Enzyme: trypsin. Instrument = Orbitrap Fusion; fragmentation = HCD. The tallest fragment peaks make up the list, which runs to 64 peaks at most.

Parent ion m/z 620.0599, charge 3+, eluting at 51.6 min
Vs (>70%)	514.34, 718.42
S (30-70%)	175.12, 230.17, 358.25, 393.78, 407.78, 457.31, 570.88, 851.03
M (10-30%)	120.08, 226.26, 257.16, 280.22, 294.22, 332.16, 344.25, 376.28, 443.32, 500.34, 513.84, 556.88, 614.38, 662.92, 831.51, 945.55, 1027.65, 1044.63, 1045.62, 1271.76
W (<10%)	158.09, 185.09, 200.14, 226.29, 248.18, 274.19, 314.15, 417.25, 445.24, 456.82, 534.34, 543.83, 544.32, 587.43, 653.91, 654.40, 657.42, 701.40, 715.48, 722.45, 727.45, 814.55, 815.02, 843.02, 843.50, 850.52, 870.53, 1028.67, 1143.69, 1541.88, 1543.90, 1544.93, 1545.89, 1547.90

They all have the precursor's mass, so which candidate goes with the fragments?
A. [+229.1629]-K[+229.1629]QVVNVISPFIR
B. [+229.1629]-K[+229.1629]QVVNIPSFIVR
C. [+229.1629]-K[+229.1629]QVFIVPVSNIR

B fits best. The b and y ion matches total 15 for A, 19 for B and 10 for C.

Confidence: very high, 99%
Ion assignments: 175.12 -> y1, 274.19 -> y2, 534.34 -> y4, 718.42 -> y6, 831.51 -> y7, 945.55 -> y8, 1044.63 -> y9, 1143.69 -> y10, 1271.76 -> y11, 587.43 -> b1, 294.22 -> b1++, 715.48 -> b2, 358.25 -> b2++, 814.55 -> b3, 407.78 -> b3++, 457.31 -> b4++, 514.34 -> b5++, 570.88 -> b6++, 662.92 -> b8++, 158.09 -> y1-NH3, 257.16 -> y2-NH3, 701.40 -> y6-NH3, 653.91 -> b8-H2O++, 654.40 -> b8-NH3++, 727.45 -> b9-H2O++, 614.38 -> precursor-NH3+++, 185.09 -> internal PS, 314.15 -> internal PSF-H2O, 332.16 -> internal PSF, 445.24 -> internal IPSF, 120.08 -> F immonium, 230.17 -> whole tag